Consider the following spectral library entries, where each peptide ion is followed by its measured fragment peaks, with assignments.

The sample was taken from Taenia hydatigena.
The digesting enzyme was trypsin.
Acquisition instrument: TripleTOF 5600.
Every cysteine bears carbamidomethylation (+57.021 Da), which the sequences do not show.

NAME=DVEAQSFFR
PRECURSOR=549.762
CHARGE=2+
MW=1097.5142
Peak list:
peak_mz:884.421 | ab:100 | ion:y7
peak_mz:755.385 | ab:58 | ion:y6
peak_mz:187.108 | ab:55 | ion:a2
peak_mz:556.285 | ab:51 | ion:y4
peak_mz:684.347 | ab:32 | ion:y5
peak_mz:215.103 | ab:31 | ion:b2
peak_mz:884.455 | ab:26
peak_mz:201.126 | ab:22
peak_mz:344.144 | ab:21 | ion:b3
peak_mz:866.412 | ab:19 | ion:y7-18
peak_mz:199.179 | ab:16
peak_mz:322.186 | ab:16 | ion:y2
peak_mz:870.414 | ab:16
peak_mz:755.357 | ab:15
peak_mz:870.377 | ab:15
peak_mz:229.118 | ab:13 | ion:internal VE
peak_mz:769.349 | ab:13
peak_mz:120.081 | ab:13 | ion:imm(F)
peak_mz:175.120 | ab:13 | ion:y1
peak_mz:378.180 | ab:13
peak_mz:813.493 | ab:12
peak_mz:415.185 | ab:12 | ion:b4
peak_mz:599.347 | ab:12
peak_mz:491.264 | ab:10
peak_mz:541.254 | ab:10 | ion:prec-17^2+
peak_mz:1098.525 | ab:10 | ion:prec
peak_mz:712.888 | ab:10
peak_mz:939.501 | ab:10
peak_mz:136.079 | ab:9
peak_mz:613.393 | ab:9
peak_mz:993.489 | ab:9
peak_mz:654.331 | ab:8
peak_mz:288.208 | ab:8
peak_mz:469.255 | ab:8 | ion:y3
peak_mz:691.374 | ab:8
peak_mz:712.860 | ab:8
peak_mz:227.180 | ab:7
peak_mz:667.309 | ab:7 | ion:y5-17
peak_mz:869.449 | ab:7
peak_mz:129.105 | ab:7
peak_mz:305.163 | ab:7 | ion:y2-17
peak_mz:316.146 | ab:7 | ion:a3
peak_mz:482.297 | ab:6
peak_mz:142.091 | ab:6
peak_mz:311.133 | ab:6
peak_mz:612.377 | ab:6
peak_mz:685.335 | ab:6
peak_mz:940.469 | ab:6
peak_mz:546.288 | ab:6
peak_mz:645.370 | ab:6
peak_mz:684.323 | ab:5
peak_mz:204.138 | ab:5
peak_mz:215.139 | ab:5
peak_mz:557.278 | ab:5
peak_mz:687.311 | ab:5
peak_mz:127.087 | ab:5
peak_mz:256.153 | ab:5
peak_mz:326.132 | ab:5 | ion:b3-18
peak_mz:417.251 | ab:5
peak_mz:1252.704 | ab:5
peak_mz:310.166 | ab:5
peak_mz:110.072 | ab:5
peak_mz:328.156 | ab:5
peak_mz:532.263 | ab:5
Reliability: very strong, 99%

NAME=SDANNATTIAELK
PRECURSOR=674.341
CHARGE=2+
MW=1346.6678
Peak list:
peak_mz:775.455 | ab:100 | ion:y7
peak_mz:1347.700 | ab:70
peak_mz:460.273 | ab:47 | ion:y4
peak_mz:846.479 | ab:43
peak_mz:960.516 | ab:37
peak_mz:1329.680 | ab:36
peak_mz:846.497 | ab:35 | ion:y8
peak_mz:260.195 | ab:29 | ion:y2
peak_mz:905.460 | ab:25
peak_mz:573.367 | ab:24 | ion:y5
peak_mz:203.065 | ab:23 | ion:b2
peak_mz:1074.597 | ab:20 | ion:y10
peak_mz:274.105 | ab:20 | ion:b3
peak_mz:916.432 | ab:20
peak_mz:1145.634 | ab:19 | ion:y11
peak_mz:389.244 | ab:18 | ion:y3
peak_mz:314.169 | ab:18
peak_mz:1074.557 | ab:18
peak_mz:1070.506 | ab:18
peak_mz:1057.551 | ab:17 | ion:y10-17
peak_mz:1183.584 | ab:17 | ion:b12-18
peak_mz:485.169 | ab:17 | ion:b5-17
peak_mz:556.202 | ab:17 | ion:b6-17
peak_mz:300.134 | ab:15 | ion:internal ANN
peak_mz:468.148 | ab:15
peak_mz:904.465 | ab:13
peak_mz:1312.649 | ab:13
peak_mz:388.155 | ab:13 | ion:b4
peak_mz:1044.557 | ab:12
peak_mz:866.443 | ab:12
peak_mz:422.150 | ab:12
peak_mz:653.351 | ab:12
peak_mz:256.095 | ab:12 | ion:b3-18
peak_mz:129.105 | ab:12
peak_mz:288.201 | ab:12
peak_mz:573.231 | ab:12 | ion:b6
peak_mz:666.323 | ab:12
peak_mz:907.419 | ab:12
peak_mz:310.147 | ab:11
peak_mz:147.112 | ab:11 | ion:y1
peak_mz:157.063 | ab:11
peak_mz:370.133 | ab:11 | ion:b4-18
peak_mz:502.185 | ab:11 | ion:b5
peak_mz:665.807 | ab:11
peak_mz:229.093 | ab:10 | ion:internal NN
peak_mz:776.334 | ab:10
peak_mz:648.312 | ab:10
peak_mz:870.458 | ab:10
peak_mz:723.268 | ab:10
peak_mz:283.108 | ab:10
peak_mz:504.272 | ab:10
peak_mz:1145.592 | ab:10
peak_mz:848.403 | ab:9
peak_mz:756.397 | ab:9
peak_mz:416.229 | ab:9
peak_mz:943.513 | ab:9 | ion:y9-17
peak_mz:415.220 | ab:9 | ion:internal TIAE
peak_mz:331.177 | ab:9
peak_mz:773.400 | ab:9
peak_mz:175.070 | ab:9 | ion:a2
peak_mz:401.196 | ab:9
peak_mz:301.107 | ab:8
peak_mz:630.342 | ab:8
peak_mz:700.386 | ab:8
Reliability: very strong, 99%

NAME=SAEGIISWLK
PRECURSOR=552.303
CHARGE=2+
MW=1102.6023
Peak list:
peak_mz:787.404 | ab:100
peak_mz:816.498 | ab:78 | ion:y7
peak_mz:646.393 | ab:72 | ion:y5
peak_mz:533.304 | ab:57 | ion:y4
peak_mz:945.545 | ab:57
peak_mz:131.081 | ab:37 | ion:a2
peak_mz:394.210 | ab:34
peak_mz:120.080 | ab:34
peak_mz:690.354 | ab:29
peak_mz:159.076 | ab:28 | ion:b2
peak_mz:991.489 | ab:20
peak_mz:759.466 | ab:19 | ion:y6
peak_mz:504.282 | ab:16
peak_mz:467.739 | ab:15
peak_mz:816.454 | ab:15
peak_mz:288.205 | ab:13
peak_mz:369.189 | ab:13
peak_mz:446.270 | ab:13 | ion:y3
peak_mz:945.506 | ab:12
peak_mz:345.136 | ab:11 | ion:b4
peak_mz:274.119 | ab:10
peak_mz:927.524 | ab:10 | ion:y8-18
peak_mz:288.122 | ab:10 | ion:b3
peak_mz:646.356 | ab:9
peak_mz:260.204 | ab:8
peak_mz:430.218 | ab:8
peak_mz:430.231 | ab:8 | ion:a5
peak_mz:482.256 | ab:8
peak_mz:284.144 | ab:7
peak_mz:1086.599 | ab:7
peak_mz:147.116 | ab:7
peak_mz:367.235 | ab:7
peak_mz:934.465 | ab:7
peak_mz:682.340 | ab:7
peak_mz:272.173 | ab:7
peak_mz:318.179 | ab:6
peak_mz:945.542 | ab:6 | ion:y8
peak_mz:327.125 | ab:6 | ion:b4-18
peak_mz:500.216 | ab:6
peak_mz:187.071 | ab:6
peak_mz:254.153 | ab:6
peak_mz:270.108 | ab:6 | ion:b3-18
peak_mz:440.216 | ab:6 | ion:b5-18
peak_mz:458.220 | ab:6 | ion:b5
peak_mz:171.111 | ab:6
peak_mz:317.184 | ab:6
peak_mz:175.115 | ab:6
peak_mz:690.328 | ab:6
peak_mz:260.192 | ab:6
peak_mz:300.154 | ab:6 | ion:internal EGI
peak_mz:421.185 | ab:6
peak_mz:464.234 | ab:5
peak_mz:668.346 | ab:5
peak_mz:539.288 | ab:5
peak_mz:282.139 | ab:5
peak_mz:413.197 | ab:5
peak_mz:459.238 | ab:5
peak_mz:656.342 | ab:5
peak_mz:957.503 | ab:5 | ion:b9
peak_mz:256.151 | ab:5
peak_mz:300.175 | ab:5
peak_mz:817.469 | ab:4
peak_mz:200.144 | ab:4
peak_mz:246.122 | ab:4
Reliability: strong, 90%

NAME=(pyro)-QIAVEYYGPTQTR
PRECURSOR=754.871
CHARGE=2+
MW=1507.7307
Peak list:
peak_mz:1097.485 | ab:100 | ion:y9-17
peak_mz:822.415 | ab:92 | ion:y7
peak_mz:524.277 | ab:91 | ion:b5
peak_mz:367.230 | ab:91
peak_mz:659.343 | ab:83 | ion:y6
peak_mz:1114.526 | ab:75 | ion:y9
peak_mz:985.481 | ab:62 | ion:y8
peak_mz:660.362 | ab:52
peak_mz:1210.591 | ab:48
peak_mz:823.400 | ab:48
peak_mz:707.349 | ab:46
peak_mz:1175.603 | ab:46
peak_mz:395.224 | ab:46 | ion:b4
peak_mz:1509.689 | ab:43
peak_mz:1097.515 | ab:40
peak_mz:688.325 | ab:40
peak_mz:297.168 | ab:39
peak_mz:602.336 | ab:38 | ion:y5
peak_mz:659.359 | ab:37
peak_mz:1097.564 | ab:35
peak_mz:986.462 | ab:35 | ion:b9-18
peak_mz:1589.804 | ab:34
peak_mz:235.109 | ab:32
peak_mz:296.194 | ab:32
peak_mz:1115.506 | ab:32
peak_mz:805.399 | ab:30 | ion:y7-17
peak_mz:396.233 | ab:30
peak_mz:296.159 | ab:30 | ion:b3
peak_mz:678.278 | ab:27
peak_mz:845.372 | ab:27
peak_mz:129.104 | ab:27
peak_mz:136.076 | ab:27 | ion:imm(Y)
peak_mz:204.136 | ab:27
peak_mz:1210.535 | ab:27
peak_mz:1033.549 | ab:26
peak_mz:589.282 | ab:25
peak_mz:987.483 | ab:25
peak_mz:1114.471 | ab:24
peak_mz:201.109 | ab:24
peak_mz:175.118 | ab:24 | ion:y1
peak_mz:213.158 | ab:24
peak_mz:734.364 | ab:24
peak_mz:962.461 | ab:23
peak_mz:746.395 | ab:23
peak_mz:1510.476 | ab:23
peak_mz:808.414 | ab:23
peak_mz:284.136 | ab:22
peak_mz:369.225 | ab:22
peak_mz:872.390 | ab:22
peak_mz:597.298 | ab:22
peak_mz:230.118 | ab:21
peak_mz:272.168 | ab:21
peak_mz:284.200 | ab:21 | ion:internal IAV
peak_mz:415.183 | ab:21
peak_mz:524.252 | ab:21
peak_mz:1227.637 | ab:21
peak_mz:412.190 | ab:20
peak_mz:730.354 | ab:20
peak_mz:868.476 | ab:20
peak_mz:631.283 | ab:20
peak_mz:418.200 | ab:20
peak_mz:614.322 | ab:20
peak_mz:619.294 | ab:19
peak_mz:624.326 | ab:19
Reliability: very strong, 99%

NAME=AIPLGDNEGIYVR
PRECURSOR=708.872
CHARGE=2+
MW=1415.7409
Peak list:
peak_mz:1232.621 | ab:100 | ion:y11
peak_mz:1022.485 | ab:60 | ion:y9
peak_mz:1135.578 | ab:28 | ion:y10
peak_mz:850.438 | ab:19 | ion:y7
peak_mz:183.152 | ab:14
peak_mz:607.349 | ab:13 | ion:y5
peak_mz:437.248 | ab:11 | ion:y3
peak_mz:607.370 | ab:10
peak_mz:211.148 | ab:9
peak_mz:383.189 | ab:9
peak_mz:1232.658 | ab:9
peak_mz:157.133 | ab:8 | ion:a2
peak_mz:1232.564 | ab:7
peak_mz:1023.467 | ab:7
peak_mz:1103.521 | ab:6
peak_mz:1233.588 | ab:6
peak_mz:175.120 | ab:6 | ion:y1
peak_mz:990.418 | ab:6
peak_mz:736.382 | ab:5
peak_mz:965.475 | ab:5 | ion:y8
peak_mz:861.405 | ab:5
peak_mz:1135.525 | ab:5
peak_mz:1136.563 | ab:5
peak_mz:185.129 | ab:4 | ion:b2
peak_mz:268.160 | ab:4
peak_mz:1234.640 | ab:4
peak_mz:314.171 | ab:4
peak_mz:1022.531 | ab:4
peak_mz:550.336 | ab:4 | ion:y4
peak_mz:990.451 | ab:3
peak_mz:616.858 | ab:3
peak_mz:609.251 | ab:3
peak_mz:383.203 | ab:3
peak_mz:282.185 | ab:3 | ion:b3
peak_mz:1214.614 | ab:3 | ion:y11-18
peak_mz:921.455 | ab:3
peak_mz:301.123 | ab:3
peak_mz:816.375 | ab:3
peak_mz:683.296 | ab:3
peak_mz:732.360 | ab:3
peak_mz:833.420 | ab:3 | ion:y7-17
peak_mz:2829.596 | ab:3
peak_mz:834.405 | ab:3
peak_mz:235.138 | ab:3
peak_mz:848.367 | ab:3
peak_mz:158.095 | ab:3 | ion:y1-17
peak_mz:569.219 | ab:3
peak_mz:375.198 | ab:3
peak_mz:1031.503 | ab:3
peak_mz:136.075 | ab:3 | ion:imm(Y)
peak_mz:966.456 | ab:3
peak_mz:905.439 | ab:2
peak_mz:1005.499 | ab:2
peak_mz:201.091 | ab:2
peak_mz:270.124 | ab:2
peak_mz:341.138 | ab:2
peak_mz:127.088 | ab:2
peak_mz:357.196 | ab:2
peak_mz:991.472 | ab:2
peak_mz:1099.518 | ab:2
peak_mz:1416.861 | ab:2
peak_mz:244.090 | ab:2
peak_mz:691.328 | ab:2
peak_mz:850.397 | ab:2 | ion:b9-17
Reliability: strong, 90%